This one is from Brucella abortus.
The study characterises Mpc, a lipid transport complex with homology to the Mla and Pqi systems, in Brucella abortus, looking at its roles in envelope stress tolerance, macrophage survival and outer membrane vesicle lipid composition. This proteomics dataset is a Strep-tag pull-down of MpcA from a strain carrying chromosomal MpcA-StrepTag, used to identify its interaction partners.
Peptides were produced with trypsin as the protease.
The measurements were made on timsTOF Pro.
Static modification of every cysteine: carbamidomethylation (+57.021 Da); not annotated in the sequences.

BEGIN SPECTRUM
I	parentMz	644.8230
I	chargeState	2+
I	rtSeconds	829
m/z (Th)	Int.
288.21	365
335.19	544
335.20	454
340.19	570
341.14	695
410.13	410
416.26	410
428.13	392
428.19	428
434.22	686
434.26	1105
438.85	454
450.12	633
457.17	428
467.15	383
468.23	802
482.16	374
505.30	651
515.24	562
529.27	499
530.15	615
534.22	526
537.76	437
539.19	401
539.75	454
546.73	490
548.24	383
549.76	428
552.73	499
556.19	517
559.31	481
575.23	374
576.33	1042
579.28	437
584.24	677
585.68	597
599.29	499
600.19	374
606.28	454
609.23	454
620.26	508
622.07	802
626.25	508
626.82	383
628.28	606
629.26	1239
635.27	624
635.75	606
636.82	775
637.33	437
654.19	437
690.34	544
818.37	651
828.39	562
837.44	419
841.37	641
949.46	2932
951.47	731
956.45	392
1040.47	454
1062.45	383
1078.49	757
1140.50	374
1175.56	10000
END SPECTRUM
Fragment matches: y3 = 335.19; y4 = 434.26; y5 = 505.30; y6 = 576.33; y10 = 949.46; y11 = 1078.49; y11++ = 539.75; y12 = 1175.56; b3 = 340.19; y6-NH3 = 559.31; y12-H2O++ = 579.28; internal PEN = 341.14
Proposed peptide: LPENDSGAAVSTK - 99%
Molecular formula: C53H89N15O22; Calculated mass: 1287.6307 Da; Share of listed intensity explained: 42%; Bond coverage: 7 of 12; Source protein: Proline-rich extensin (BruAb2_0441, Q578R9); Protein's organism: Brucella abortus; Order not shown by the fragments: N4-G7, S11-K13